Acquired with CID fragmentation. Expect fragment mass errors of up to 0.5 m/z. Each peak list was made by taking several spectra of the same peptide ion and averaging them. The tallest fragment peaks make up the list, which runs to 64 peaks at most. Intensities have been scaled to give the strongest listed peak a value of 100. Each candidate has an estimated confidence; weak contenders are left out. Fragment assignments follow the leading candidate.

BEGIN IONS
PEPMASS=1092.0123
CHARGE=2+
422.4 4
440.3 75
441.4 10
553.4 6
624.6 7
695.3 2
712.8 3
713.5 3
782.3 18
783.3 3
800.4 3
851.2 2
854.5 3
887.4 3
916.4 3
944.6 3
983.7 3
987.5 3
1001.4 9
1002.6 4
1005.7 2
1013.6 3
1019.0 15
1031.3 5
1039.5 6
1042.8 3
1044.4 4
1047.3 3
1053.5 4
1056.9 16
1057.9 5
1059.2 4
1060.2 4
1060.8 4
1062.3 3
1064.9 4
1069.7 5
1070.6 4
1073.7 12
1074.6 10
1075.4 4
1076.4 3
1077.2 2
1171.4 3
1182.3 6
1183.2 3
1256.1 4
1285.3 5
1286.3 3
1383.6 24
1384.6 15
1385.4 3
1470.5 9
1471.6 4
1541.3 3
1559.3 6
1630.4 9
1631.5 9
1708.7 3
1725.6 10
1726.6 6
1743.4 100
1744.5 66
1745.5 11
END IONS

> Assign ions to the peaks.
y4+ 440.3; y4+ isotope 441.4; y5+ 553.4; b6-H2O+ 695.3; b7-H2O+ 782.3; b7+ 800.4; y8+ 854.5; y9+ 1001.4; y9+ isotope 1002.6; y11+ 1171.4; b11+ 1182.3; b11+ isotope 1183.2; y13+ 1383.6; y13+ isotope 1384.6; y14+ 1470.5; y14+ isotope 1471.6; b15+ 1630.4; b15+ isotope 1631.5; b16-H2O+ 1725.6; b16+ 1743.4; b16+ isotope 1744.5

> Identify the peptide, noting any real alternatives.
- Q(pyro)LEEETSPDGIM(ox)TEALPPAR (99%)